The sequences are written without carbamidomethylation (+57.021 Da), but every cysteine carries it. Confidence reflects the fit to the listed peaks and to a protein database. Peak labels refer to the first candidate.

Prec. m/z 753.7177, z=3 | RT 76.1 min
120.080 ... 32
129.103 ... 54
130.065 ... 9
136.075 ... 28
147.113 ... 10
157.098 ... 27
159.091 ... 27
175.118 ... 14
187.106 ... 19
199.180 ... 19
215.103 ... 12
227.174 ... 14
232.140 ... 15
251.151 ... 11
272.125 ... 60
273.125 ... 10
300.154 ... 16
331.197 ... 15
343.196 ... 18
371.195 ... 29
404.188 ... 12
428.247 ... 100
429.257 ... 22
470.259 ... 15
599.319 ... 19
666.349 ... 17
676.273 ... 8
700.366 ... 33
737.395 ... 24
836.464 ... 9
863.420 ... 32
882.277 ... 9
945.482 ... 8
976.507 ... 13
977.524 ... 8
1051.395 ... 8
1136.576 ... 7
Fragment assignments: y(4) 428.25, b(3) 272.13, a(2) 129.10, y(7) 700.37, y(8) 863.42, Imm-F 120.08, b(4) 371.20, Imm-Y 136.08, b(2) 157.10, internal-VD-CO 187.11, y(6) 599.32, a(4) 343.20, y(3) 331.20, b(5) 470.26, y(9) 976.51, internal-VD 215.10, y(1) 147.11, b(12) 1136.58
Candidates, best first: {"GVDVVVGGHTNTFLYTGNPPSK": "firm"}
PTMs: none | Elemental formula: C101H155N27O32 | Mass error: -0.8 ppm | Source protein: 5'-nucleotidase (Nt5e, P21588) | Protein positions: 237-258 | Organism: Rattus norvegicus | Measured neutral mass: 2258.131 Da

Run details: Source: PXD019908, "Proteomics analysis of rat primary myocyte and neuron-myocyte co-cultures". The sample material stems from Rattus norvegicus. Conditions of this sample: material: neonatal cardiomyocyte and sympathetic neuron co-culture cells; treatment: co-culture with sympathetic stellate neurons. Cleavage enzyme: trypsin. These spectra were measured on Q Exactive.